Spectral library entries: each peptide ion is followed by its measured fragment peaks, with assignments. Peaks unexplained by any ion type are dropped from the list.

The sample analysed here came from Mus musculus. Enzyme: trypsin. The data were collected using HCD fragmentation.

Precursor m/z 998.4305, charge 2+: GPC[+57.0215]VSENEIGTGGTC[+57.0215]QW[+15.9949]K
(147.1122, 46) y1
(155.0814, 107) b2
(230.0943, 39) internal PC[+57.0215]-28
(258.0899, 45) internal PC[+57.0215]
(287.1167, 72) a3
(297.1027, 42) b3-18
(315.1114, 816) b3
(331.1756, 978) y2-18
(349.1878, 122) y2
(357.1601, 72) internal PC[+57.0215]V
(386.1854, 216) a4
(414.1792, 169) b4
(459.2331, 73) y3-18
(460.2215, 40) y3-17
(477.2446, 40) y3
(501.2103, 76) b5
(612.2460, 81) b6-18
(630.2513, 88) b6
(637.2769, 159) y4
(727.2706, 89) b7-17
(738.3192, 79) y5
(744.2951, 57) b7
(795.3377, 140) y6
(834.3568, 49) y7-18
(852.3654, 358) y7
(855.3260, 50) b8-18
(856.3130, 191) b8-17
(873.3375, 121) b8
(935.4078, 86) y8-18
(936.3960, 67) y8-17
(953.4128, 215) y8
(958.4264, 69) a9
(968.4092, 59) b9-18
(986.4195, 92) b9
(992.4293, 167) y9-18
(1010.4344, 1000) y9
(1105.5050, 84) y10-18
(1123.5160, 397) y10
(1234.5426, 99) y11-18
(1252.5613, 187) y11
(1348.5868, 59) y12-18
(1366.6112, 237) y12
(1477.6260, 56) y13-18
(1478.6246, 70) y13-17
(1495.6447, 154) y13
(1564.6552, 99) y14-18
(1582.6750, 545) y14
(1647.6621, 73) b16
(1681.7318, 134) y15
(1841.7639, 44) y16
(1842.7533, 78) y16+i
ID confidence: strong